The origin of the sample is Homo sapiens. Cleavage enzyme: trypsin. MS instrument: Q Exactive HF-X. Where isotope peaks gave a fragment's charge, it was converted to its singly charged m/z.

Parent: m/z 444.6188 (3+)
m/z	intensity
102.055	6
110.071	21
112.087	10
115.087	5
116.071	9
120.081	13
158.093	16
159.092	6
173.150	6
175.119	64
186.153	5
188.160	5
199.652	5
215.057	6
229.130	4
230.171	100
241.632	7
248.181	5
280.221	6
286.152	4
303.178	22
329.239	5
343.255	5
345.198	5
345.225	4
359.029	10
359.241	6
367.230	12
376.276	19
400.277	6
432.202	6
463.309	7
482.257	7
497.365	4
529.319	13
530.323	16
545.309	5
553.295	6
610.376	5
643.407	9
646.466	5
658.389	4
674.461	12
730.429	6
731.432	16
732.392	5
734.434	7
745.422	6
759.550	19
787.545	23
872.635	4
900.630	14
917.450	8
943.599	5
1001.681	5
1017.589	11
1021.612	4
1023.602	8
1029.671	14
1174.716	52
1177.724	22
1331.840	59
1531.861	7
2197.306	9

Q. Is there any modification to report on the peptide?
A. Yep: a TMT 6/10/11-plex tag on the N-terminus and a TMT 6/10/11-plex tag on K1.

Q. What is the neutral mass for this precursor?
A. That works out to 1330.835 Da: (m/z − 1.00728) × 3.

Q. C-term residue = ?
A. Arginine (R)

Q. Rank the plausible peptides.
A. {"[TMT6plex]-K[TMT6plex]SILEQR": "confident, 99%"}

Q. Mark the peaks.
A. 230.171 [intact tag]; 175.119 [y1]; 1331.840 [precursor]; 787.545 [b3]; 303.178 [y2]; 759.550 [a3]; 158.093 [y1-NH3]; 1029.671 [b5]; 900.630 [b4]; 674.461 [b2]; 112.087 [imm R-NH3]; 102.055 [imm E]; 745.422 [y6]; 646.466 [a2]; 1001.681 [a5]; 545.309 [y4]; 872.635 [a4]; 658.389 [y5]; 286.152 [y2-NH3]

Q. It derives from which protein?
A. Pre-mRNA-splicing factor ATP-dependent RNA helicase PRP16 (DHX38, Q92620), residues 523 to 529.

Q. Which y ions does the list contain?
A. y1, y2, y4, y5 and y6.

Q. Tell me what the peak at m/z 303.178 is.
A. Peak m/z 303.178 -> y2: the last 2 residues (QR), charge 1+.

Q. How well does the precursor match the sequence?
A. Taking 444.6186 as the calculated m/z, the error equals +0.6 ppm.